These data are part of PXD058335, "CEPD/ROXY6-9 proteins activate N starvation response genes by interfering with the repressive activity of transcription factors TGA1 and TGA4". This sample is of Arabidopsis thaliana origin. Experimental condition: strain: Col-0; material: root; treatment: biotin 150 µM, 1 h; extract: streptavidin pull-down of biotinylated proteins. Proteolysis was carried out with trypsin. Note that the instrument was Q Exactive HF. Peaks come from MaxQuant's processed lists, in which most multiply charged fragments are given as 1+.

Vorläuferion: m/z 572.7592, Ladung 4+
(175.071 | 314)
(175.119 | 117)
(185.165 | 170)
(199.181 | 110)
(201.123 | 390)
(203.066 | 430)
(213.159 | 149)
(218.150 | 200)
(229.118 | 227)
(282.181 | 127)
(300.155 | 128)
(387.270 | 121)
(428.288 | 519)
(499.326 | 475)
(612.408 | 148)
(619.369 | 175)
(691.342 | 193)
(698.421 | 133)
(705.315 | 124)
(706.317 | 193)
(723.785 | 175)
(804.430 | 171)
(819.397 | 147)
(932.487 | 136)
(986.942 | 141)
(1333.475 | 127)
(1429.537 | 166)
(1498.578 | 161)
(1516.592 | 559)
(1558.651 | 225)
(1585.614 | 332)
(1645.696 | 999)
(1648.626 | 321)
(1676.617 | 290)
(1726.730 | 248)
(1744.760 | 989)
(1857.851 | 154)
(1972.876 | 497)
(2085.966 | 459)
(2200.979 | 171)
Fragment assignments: no assignments
Assignment: not identified
Observed mass: 2287.008 Da